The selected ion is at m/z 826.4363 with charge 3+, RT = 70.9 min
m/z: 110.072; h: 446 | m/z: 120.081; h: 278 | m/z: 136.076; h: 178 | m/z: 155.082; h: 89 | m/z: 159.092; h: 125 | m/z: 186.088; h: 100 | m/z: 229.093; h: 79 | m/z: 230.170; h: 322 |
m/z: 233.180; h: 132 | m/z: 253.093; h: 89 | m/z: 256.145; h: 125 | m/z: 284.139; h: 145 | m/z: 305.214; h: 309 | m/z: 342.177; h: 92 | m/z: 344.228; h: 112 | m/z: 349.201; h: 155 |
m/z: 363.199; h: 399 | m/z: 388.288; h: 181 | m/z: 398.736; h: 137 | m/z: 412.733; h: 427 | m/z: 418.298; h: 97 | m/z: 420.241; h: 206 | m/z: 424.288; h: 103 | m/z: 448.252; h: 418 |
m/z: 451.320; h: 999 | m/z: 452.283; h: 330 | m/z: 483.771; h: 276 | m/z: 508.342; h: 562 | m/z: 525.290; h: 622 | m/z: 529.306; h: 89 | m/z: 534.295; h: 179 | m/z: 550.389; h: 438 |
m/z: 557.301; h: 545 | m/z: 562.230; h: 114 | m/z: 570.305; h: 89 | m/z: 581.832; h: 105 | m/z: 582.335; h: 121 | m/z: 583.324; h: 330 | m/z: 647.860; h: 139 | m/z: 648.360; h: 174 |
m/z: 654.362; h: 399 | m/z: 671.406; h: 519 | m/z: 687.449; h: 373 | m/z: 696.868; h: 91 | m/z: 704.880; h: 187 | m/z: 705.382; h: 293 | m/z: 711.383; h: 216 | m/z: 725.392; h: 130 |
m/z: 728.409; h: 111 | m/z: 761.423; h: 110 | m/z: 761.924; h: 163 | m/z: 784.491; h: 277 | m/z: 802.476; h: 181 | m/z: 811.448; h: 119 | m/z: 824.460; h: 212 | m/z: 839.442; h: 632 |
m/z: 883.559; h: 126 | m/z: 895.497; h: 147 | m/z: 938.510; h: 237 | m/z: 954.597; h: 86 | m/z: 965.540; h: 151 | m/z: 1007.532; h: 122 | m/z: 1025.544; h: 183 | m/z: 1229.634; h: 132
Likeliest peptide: (tmtpro)-FMAGQVSFGPWYDHVK(tmtpro)
Match probability: 0.99
Alternative assignments: -
Mods: a TMTpro tag on the N-terminus and a TMTpro tag on K16
Chemical formula: C105[13C]14H171N23[15N]4O28S
Theoretical neutral mass: 2476.2859 Da
Share of listed intensity explained: 43%
Cleavages seen: 13 of 15
From protein: Sulfotransferase 1 family member D1 (Sult1d1, Q3UZZ6)
Position in protein: 162-177
Species: Mus musculus
Precursor neutral mass: 2476.287 Da
Residues the ladder does not order: F8-G9, P10-W11
Annotated peaks:
m/z: 110.072; h: 446; id: imm(H) | m/z: 120.081; h: 278; id: imm(F) | m/z: 136.076; h: 178; id: imm(Y) | m/z: 155.082; h: 89; id: ? | m/z: 159.092; h: 125; id: imm(W) | m/z: 186.088; h: 100; id: ? | m/z: 229.093; h: 79; id: ? | m/z: 230.170; h: 322; id: ? |
m/z: 233.180; h: 132; id: ? | m/z: 253.093; h: 89; id: ? | m/z: 256.145; h: 125; id: ? | m/z: 284.139; h: 145; id: ? | m/z: 305.214; h: 309; id: intact tag | m/z: 342.177; h: 92; id: ? | m/z: 344.228; h: 112; id: y3++ | m/z: 349.201; h: 155; id: ? |
m/z: 363.199; h: 399; id: ? | m/z: 388.288; h: 181; id: ? | m/z: 398.736; h: 137; id: ? | m/z: 412.733; h: 427; id: ? | m/z: 418.298; h: 97; id: ? | m/z: 420.241; h: 206; id: ? | m/z: 424.288; h: 103; id: a1 | m/z: 448.252; h: 418; id: ? |
m/z: 451.320; h: 999; id: y1 | m/z: 452.283; h: 330; id: b1 | m/z: 483.771; h: 276; id: ? | m/z: 508.342; h: 562; id: ? | m/z: 525.290; h: 622; id: ? | m/z: 529.306; h: 89; id: ? | m/z: 534.295; h: 179; id: ? | m/z: 550.389; h: 438; id: y2 |
m/z: 557.301; h: 545; id: ? | m/z: 562.230; h: 114; id: internal-PWYD | m/z: 570.305; h: 89; id: ? | m/z: 581.832; h: 105; id: ? | m/z: 582.335; h: 121; id: ? | m/z: 583.324; h: 330; id: b2 | m/z: 647.860; h: 139; id: ? | m/z: 648.360; h: 174; id: ? |
m/z: 654.362; h: 399; id: b3 | m/z: 671.406; h: 519; id: ? | m/z: 687.449; h: 373; id: y3 | m/z: 696.868; h: 91; id: ? | m/z: 704.880; h: 187; id: ? | m/z: 705.382; h: 293; id: ? | m/z: 711.383; h: 216; id: b4 | m/z: 725.392; h: 130; id: ? |
m/z: 728.409; h: 111; id: ? | m/z: 761.423; h: 110; id: ? | m/z: 761.924; h: 163; id: ? | m/z: 784.491; h: 277; id: ? | m/z: 802.476; h: 181; id: y4 | m/z: 811.448; h: 119; id: a5 | m/z: 824.460; h: 212; id: ? | m/z: 839.442; h: 632; id: b5 |
m/z: 883.559; h: 126; id: ? | m/z: 895.497; h: 147; id: ? | m/z: 938.510; h: 237; id: b6 | m/z: 954.597; h: 86; id: ? | m/z: 965.540; h: 151; id: y5 | m/z: 1007.532; h: 122; id: b7-H2O | m/z: 1025.544; h: 183; id: b7 | m/z: 1229.634; h: 132; id: b9

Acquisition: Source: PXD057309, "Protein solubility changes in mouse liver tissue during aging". organism=Mus musculus. Experimental condition: run type: fraction series; material: liver; fraction: 15. Proteins were subjected to digestion with trypsin. Which instrument and fragmentation? Orbitrap Exploris 480 and HCD.